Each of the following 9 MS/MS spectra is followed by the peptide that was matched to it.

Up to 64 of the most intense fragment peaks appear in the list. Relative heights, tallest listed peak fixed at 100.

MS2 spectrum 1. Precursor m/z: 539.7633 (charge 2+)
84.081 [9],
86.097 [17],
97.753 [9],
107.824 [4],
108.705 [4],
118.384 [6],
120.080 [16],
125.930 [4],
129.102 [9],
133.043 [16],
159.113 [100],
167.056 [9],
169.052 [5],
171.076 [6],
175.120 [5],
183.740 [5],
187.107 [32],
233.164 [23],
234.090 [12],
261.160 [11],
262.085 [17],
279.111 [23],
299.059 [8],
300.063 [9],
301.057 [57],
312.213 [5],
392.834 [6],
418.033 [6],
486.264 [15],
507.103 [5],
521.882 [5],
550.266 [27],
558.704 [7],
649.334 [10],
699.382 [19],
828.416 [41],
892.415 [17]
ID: SVENVEVM[+15.9949]R
Match confidence: firm
Monoisotopic mass: 1077.5125 Da
Fragment matches: a2 at 159.113 | y1 at 175.120 | b2 at 187.107 | y4-CH4SO at 486.264 | y4 at 550.266 | y5 at 649.334 | y6-CH4SO at 699.382 | y7-CH4SO at 828.416 | y7 at 892.415

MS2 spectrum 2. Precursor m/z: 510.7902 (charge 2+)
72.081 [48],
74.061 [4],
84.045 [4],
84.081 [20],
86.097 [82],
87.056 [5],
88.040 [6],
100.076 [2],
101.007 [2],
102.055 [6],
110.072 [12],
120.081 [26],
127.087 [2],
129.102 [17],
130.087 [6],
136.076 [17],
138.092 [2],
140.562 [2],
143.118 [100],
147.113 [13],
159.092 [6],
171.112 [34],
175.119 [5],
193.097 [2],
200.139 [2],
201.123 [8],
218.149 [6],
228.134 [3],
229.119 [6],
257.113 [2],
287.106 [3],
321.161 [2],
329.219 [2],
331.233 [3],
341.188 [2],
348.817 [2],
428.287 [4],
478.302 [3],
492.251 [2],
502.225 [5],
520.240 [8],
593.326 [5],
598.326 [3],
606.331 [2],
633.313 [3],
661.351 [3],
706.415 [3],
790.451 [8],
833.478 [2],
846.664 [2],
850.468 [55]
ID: AVGSLDFIAK
Match confidence: firm
Monoisotopic mass: 1019.5651 Da; Protein: TonB-dependent receptor (Fjoh_0545, A5FMJ2)
Fragment matches: Imm-V at 72.081 | Imm-K-NH3 at 84.081 | Imm-L/I at 86.097 | Imm-D at 88.040 | Imm-F at 120.081 | y1-H2O at 129.102 | y1-NH3 at 130.087 | a2 at 143.118 | y1 at 147.113 | b2 at 171.112 | a3 at 200.139 | y2-NH3 at 201.123 | y2 at 218.149 | b3 at 228.134 | int LD at 229.119 | y3 at 331.233 | y4 at 478.302 | y5 at 593.326 | y6 at 706.415 | y8 at 850.468

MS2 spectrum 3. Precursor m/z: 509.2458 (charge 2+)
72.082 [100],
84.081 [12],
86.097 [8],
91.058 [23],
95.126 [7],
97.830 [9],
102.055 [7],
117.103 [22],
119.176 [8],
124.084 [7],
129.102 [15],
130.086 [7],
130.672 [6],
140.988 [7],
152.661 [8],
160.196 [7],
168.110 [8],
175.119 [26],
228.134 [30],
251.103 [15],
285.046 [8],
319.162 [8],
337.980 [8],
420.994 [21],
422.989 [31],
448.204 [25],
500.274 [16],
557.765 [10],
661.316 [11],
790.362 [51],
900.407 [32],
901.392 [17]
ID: LNEDEELR
Match confidence: good
Monoisotopic mass: 1016.4775 Da; Protein: Nonribosomal peptide synthetase (Fjoh_2093, A5FI53)
Fragment matches: Imm-L/I at 86.097 | Imm-E at 102.055 | y1 at 175.119 | b2 at 228.134 | y5 at 661.316 | y6 at 790.362

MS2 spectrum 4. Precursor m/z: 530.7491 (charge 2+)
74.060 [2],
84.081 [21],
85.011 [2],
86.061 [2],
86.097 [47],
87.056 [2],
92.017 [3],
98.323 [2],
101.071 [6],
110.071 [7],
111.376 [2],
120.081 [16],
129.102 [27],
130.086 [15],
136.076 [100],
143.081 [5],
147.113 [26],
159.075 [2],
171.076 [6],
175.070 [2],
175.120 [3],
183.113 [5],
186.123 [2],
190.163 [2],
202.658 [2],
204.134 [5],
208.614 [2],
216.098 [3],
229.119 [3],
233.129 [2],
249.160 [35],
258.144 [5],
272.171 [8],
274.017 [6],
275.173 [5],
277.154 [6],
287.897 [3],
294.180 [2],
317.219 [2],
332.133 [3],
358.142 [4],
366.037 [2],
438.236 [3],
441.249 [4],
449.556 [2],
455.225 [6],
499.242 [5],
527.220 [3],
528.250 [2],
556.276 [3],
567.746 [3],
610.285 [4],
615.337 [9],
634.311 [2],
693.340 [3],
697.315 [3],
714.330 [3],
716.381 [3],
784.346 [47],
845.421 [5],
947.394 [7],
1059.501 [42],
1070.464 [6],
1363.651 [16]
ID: LYSSGDYQK
Match confidence: firm
Monoisotopic mass: 1059.4873 Da; Protein: Methylamine utilization protein MauG (SAMN05444388_10944, A0A1M5RXI6)
Fragment matches: Imm-K-NH3 at 84.081 | Imm-L/I at 86.097 | Imm-Q at 101.071 | y1-H2O at 129.102 | y1-NH3 at 130.086 | Imm-Y at 136.076 | y1 at 147.113 | int SS at 175.070 | a2 at 249.160 | y2-NH3 at 258.144 | y2 at 275.173 | b2 at 277.154 | y3 at 438.236 | y5 at 610.285 | y6 at 697.315 | y7 at 784.346

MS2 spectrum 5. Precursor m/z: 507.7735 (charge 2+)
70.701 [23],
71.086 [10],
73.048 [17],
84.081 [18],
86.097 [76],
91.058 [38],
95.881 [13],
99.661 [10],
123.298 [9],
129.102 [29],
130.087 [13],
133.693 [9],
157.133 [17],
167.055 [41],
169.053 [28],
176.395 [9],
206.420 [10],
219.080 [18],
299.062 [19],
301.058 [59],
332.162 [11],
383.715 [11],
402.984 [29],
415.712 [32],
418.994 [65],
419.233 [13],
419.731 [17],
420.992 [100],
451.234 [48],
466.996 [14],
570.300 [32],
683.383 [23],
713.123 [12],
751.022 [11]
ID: IAM[+15.9949]IHAQSK
Match confidence: firm
Monoisotopic mass: 1013.5328 Da
Fragment matches: Imm-K-NH3 at 84.081 | Imm-L/I at 86.097 | y1-H2O at 129.102 | y1-NH3 at 130.087 | a2 at 157.133 | b3 at 332.162 | y7-CH4SO 2+ at 383.715 | y7 2+ at 415.712 | y8-CH4SO 2+ at 419.233 | y8 2+ at 451.234 | y5 at 570.300 | y6 at 683.383

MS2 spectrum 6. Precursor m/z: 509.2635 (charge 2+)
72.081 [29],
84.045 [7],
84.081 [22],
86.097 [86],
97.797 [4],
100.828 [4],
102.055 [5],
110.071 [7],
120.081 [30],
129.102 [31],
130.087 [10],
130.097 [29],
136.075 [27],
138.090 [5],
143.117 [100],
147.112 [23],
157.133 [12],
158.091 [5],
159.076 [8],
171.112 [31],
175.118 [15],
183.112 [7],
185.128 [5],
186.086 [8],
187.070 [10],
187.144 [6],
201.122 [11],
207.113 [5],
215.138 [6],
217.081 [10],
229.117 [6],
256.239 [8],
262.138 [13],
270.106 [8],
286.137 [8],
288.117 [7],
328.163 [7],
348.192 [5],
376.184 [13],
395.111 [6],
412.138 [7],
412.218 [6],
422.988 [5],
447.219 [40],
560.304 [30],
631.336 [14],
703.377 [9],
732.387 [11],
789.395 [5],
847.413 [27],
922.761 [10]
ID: GLDTAIANDK
Match confidence: firm
Monoisotopic mass: 1016.5138 Da; Protein: Metalloenzyme superfamily protein (SAMN05444388_10637, A0A1M5PSH9)
Fragment matches: Imm-K-NH3 at 84.081 | Imm-L/I at 86.097 | y1-H2O at 129.102 | y1-NH3 at 130.087 | a2 at 143.117 | y1 at 147.112 | int AI-CO at 157.133 | int AN-CO at 158.091 | b2 at 171.112 | int AI at 185.128 | int AN at 186.086 | int LD-CO at 201.122 | int DT at 217.081 | int LD at 229.117 | y2 at 262.138 | int DTA-H2O at 270.106 | b3 at 286.137 | int DTA at 288.117 | y3 at 376.184 | y4 at 447.219 | y5 at 560.304 | y6 at 631.336 | y7 at 732.387 | y8 at 847.413

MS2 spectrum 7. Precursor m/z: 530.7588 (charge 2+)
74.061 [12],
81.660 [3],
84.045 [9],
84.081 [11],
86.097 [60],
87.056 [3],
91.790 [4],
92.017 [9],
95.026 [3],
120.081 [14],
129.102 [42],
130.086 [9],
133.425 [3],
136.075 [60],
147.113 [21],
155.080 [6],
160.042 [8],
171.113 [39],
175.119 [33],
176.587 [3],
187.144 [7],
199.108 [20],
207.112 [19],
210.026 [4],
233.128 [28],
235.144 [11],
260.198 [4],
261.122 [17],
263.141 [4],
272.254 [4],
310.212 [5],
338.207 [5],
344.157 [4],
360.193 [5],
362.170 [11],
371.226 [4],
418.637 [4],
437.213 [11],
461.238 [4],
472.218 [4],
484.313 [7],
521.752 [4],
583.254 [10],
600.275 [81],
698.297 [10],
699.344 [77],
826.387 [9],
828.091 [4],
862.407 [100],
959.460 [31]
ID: TPYVYFDR
Match confidence: firm
Monoisotopic mass: 1059.5025 Da; Protein: Uncharacterized protein (SAMN05444388_11023, A0A1M5SJM9)
Fragment matches: a1 at 74.061 | Imm-F at 120.081 | Imm-Y at 136.075 | a2 at 171.113 | y1 at 175.119 | b2 at 199.108 | int PY-CO at 233.128 | int YV-CO at 235.144 | int PY at 261.122 | int YV at 263.141 | b3-H2O at 344.157 | int PYV at 360.193 | b3 at 362.170 | y3 at 437.213 | b4 at 461.238 | precursor-H2O 2+ at 521.752 | y4-NH3 at 583.254 | y4 at 600.275 | y5 at 699.344 | y6 at 862.407 | y7 at 959.460

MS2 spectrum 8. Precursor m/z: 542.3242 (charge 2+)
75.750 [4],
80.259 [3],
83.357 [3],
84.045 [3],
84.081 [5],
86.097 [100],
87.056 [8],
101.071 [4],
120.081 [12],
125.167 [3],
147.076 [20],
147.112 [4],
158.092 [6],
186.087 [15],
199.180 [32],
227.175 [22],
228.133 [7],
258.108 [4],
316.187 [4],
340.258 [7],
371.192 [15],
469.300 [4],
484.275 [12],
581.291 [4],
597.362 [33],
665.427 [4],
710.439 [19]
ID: IIIEQILNAG
Match confidence: firm
Monoisotopic mass: 1082.6336 Da; Protein: Pimeloyl-ACP methyl ester carboxylesterase (SAMN05444388_10276, A0A1M5IGU7)
Fragment matches: Imm-E-H2O at 84.045 | Imm-L/I at 86.097 | Imm-N at 87.056 | Imm-Q at 101.071 | y2 at 147.076 | int NA-CO at 158.092 | int NA at 186.087 | a2 at 199.180 | b2 at 227.175 | int LN at 228.133 | int EQ at 258.108 | b3 at 340.258 | int IEQ at 371.192 | b4 at 469.300 | int IIEQ at 484.275 | b5 at 597.362 | b6 at 710.439

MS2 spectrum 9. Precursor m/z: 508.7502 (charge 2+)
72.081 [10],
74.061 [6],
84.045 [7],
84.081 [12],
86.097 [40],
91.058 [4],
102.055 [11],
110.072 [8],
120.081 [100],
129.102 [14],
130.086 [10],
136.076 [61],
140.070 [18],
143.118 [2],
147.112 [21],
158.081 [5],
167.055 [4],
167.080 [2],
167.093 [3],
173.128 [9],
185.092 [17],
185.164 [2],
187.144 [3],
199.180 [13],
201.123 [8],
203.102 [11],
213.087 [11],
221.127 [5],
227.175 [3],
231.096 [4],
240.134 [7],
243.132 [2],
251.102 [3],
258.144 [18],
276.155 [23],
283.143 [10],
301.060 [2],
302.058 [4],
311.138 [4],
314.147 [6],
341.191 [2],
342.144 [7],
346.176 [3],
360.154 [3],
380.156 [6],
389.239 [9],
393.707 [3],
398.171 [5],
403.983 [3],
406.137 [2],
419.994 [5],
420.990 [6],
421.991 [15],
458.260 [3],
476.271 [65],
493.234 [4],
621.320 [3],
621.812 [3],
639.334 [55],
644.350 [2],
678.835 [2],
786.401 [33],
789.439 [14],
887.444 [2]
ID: ETFYSIEK
Match confidence: firm
Monoisotopic mass: 1015.4862 Da
Fragment matches: Imm-T at 74.061 | Imm-E-H2O at 84.045 | Imm-K-NH3 at 84.081 | Imm-L/I at 86.097 | a1 at 102.055 | Imm-F at 120.081 | y1-H2O at 129.102 | y1-NH3 at 130.086 | Imm-Y at 136.076 | y1 at 147.112 | int SI-CO at 173.128 | int SI at 201.123 | a2 at 203.102 | b2-H2O at 213.087 | b2 at 231.096 | int IE at 243.132 | int YS at 251.102 | y2-H2O at 258.144 | y2 at 276.155 | int FY-CO at 283.143 | int FY at 311.138 | b3-H2O at 360.154 | int FYS-H2O at 380.156 | y3 at 389.239 | y6 2+ at 393.707 | int FYS at 398.171 | y4-H2O at 458.260 | y4 at 476.271 | y5-H2O at 621.320 | y5 at 639.334 | y6 at 786.401 | y7 at 887.444

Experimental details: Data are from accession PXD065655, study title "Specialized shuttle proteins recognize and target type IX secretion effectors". The sample was prepared from Flavobacterium johnsoniae. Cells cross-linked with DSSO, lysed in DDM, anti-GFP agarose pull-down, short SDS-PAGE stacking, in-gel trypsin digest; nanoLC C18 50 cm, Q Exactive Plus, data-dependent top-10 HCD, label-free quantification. Digested with trypsin. Run on Q Exactive Plus. Fragment m/z values are singly charged equivalents where a charge could be assigned, and as recorded otherwise.